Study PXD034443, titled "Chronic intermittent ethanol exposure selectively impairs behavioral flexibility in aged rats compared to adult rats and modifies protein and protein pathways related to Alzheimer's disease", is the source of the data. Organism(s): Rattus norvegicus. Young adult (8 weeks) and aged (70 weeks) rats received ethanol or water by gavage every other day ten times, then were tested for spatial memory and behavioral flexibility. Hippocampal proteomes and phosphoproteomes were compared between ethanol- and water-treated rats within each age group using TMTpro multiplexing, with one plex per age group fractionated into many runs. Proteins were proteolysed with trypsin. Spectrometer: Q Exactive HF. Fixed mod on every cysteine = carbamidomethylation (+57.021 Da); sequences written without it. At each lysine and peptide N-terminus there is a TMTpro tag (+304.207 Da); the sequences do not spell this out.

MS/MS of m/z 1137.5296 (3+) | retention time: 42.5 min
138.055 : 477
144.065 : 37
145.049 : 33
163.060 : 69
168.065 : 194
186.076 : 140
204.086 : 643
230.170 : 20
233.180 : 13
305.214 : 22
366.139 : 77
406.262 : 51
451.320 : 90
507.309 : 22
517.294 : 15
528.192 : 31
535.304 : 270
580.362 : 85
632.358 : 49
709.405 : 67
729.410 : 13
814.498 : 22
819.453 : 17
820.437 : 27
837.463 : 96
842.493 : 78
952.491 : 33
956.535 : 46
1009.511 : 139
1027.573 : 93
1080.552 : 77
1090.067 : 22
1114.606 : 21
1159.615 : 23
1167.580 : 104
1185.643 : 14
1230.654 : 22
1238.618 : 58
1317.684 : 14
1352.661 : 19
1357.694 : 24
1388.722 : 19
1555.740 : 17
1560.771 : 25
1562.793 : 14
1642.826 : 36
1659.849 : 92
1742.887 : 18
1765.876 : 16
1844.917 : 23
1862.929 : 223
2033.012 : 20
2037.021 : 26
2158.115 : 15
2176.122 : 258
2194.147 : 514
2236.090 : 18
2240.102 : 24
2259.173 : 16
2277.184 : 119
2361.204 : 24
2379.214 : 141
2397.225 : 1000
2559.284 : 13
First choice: TEPPLN(HexNAc2Hex5)ASAGDQEEK
Estimated confidence: very likely
Mods: an N-glycan of composition HexNAc2Hex5 on N6 | Theoretical neutral mass: 3409.5639 Da | Bonds covered: 14 of 14 | Protein: Hypoxia up-regulated protein 1 (Hyou1, Q63617) | Residues: 926-940 | Observed mass: 3409.567 Da | Order not fixed by the main ion series: none
Interpreted peaks: 2397.23 = Y1+ | 204.09 = HexNAc | 2194.15 = Y0+ | 138.06 = HexNAc fragment | 535.30 = b2+ | 168.07 = HexNAc-2H2O | 186.08 = HexNAc-H2O | 1009.51 = y6+ | 1167.58 = y8+ | 837.46 = y4+ | 1027.57 = b7+ | 1659.85 = y13+ | 451.32 = y1+ | 580.36 = y2+ | 842.49 = b5+ | 1080.55 = y7+ | 366.14 = HexHexNAc | 709.41 = y3+ | 1238.62 = y9+ | 406.26 = b1+ | 632.36 = b3+ | 956.54 = b6+ | 144.07 = HexNAc fragment | 1642.83 = y13-NH3+ | 952.49 = y5+ | 528.19 = Hex2HexNAc | 820.44 = y4-NH3+ | 1357.69 = b11+ | 814.50 = a5+ | 507.31 = a2+ | 305.21 = cleaved tag | 1114.61 = b8+ | 1352.66 = y10+ | 819.45 = y4-H2O+ | 517.29 = b2-H2O+ | 1185.64 = b9+ | 1562.79 = y12+ | 729.41 = b4+